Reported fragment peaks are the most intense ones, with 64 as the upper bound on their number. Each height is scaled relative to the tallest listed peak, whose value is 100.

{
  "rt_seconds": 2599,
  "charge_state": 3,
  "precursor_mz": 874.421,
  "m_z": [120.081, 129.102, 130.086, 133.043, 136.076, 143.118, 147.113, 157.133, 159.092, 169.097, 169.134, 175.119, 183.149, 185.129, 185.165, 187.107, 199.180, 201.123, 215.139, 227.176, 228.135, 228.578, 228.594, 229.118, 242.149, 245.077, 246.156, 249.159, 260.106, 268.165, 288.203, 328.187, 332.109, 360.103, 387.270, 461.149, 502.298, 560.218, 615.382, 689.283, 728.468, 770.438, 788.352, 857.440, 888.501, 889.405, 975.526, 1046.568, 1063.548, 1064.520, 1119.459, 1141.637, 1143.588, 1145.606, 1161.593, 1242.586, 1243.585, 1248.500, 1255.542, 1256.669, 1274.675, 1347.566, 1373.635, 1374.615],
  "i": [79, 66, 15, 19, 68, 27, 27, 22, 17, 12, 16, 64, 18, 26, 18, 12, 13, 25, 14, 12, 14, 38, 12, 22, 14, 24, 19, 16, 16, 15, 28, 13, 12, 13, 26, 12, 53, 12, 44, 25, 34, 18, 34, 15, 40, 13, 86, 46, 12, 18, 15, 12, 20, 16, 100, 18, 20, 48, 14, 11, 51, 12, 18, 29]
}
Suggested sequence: ALSC[Carbamidomethyl]QEVTDDEVLDASC[Carbamidomethyl]LLDVLR - 99%
Mods: carbamidomethylation on C4 and carbamidomethylation on C17
Chemical formula: C108H181N29O42S2
Matched intensity: 57%
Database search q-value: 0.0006
Protein match: Ubiquitin carboxyl-terminal hydrolase 30 (USP30, Q70CQ3)
Location: 126-148
Taxon: Homo sapiens
Measured neutral mass: 2620.241 Da
Residues whose order the peaks leave open: A1-L2, S3-E6
Fragment annotation: y10 (1161.593); y8 (975.526); y1 (175.119); y4 (502.298); y11 (1274.675); b11 (1248.500); y9 (1046.568); y5 (615.382); y7 (888.501); b7 (788.352); y6 (728.468); y2 (288.203); y3 (387.270); b2 (185.129); b6 (689.283); int. LS (201.123); int. DE (245.077); int. EV (229.118); a2 (157.133); y10-H2O (1143.588); imm(C(cam)) (133.043); b10 (1119.459); b8 (889.405); int. VLD (328.187); int. DDE (360.103); int. LL-CO (199.180); int. TDD (332.109); int. TDDE (461.149); b12 (1347.566); int. LL (227.176); y11-H2O (1256.669)

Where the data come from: The sample comes from Homo sapiens. Conditions of this sample: material: stress granule immunoprecipitate; genotype: FUS wild type; treatment: anti-GFP pull-down (GFP-G3BP1); stress: sodium arsenite 0.5 mM. The protease here was trypsin. Mass spectrometer Orbitrap Exploris 480, fragmentation HCD.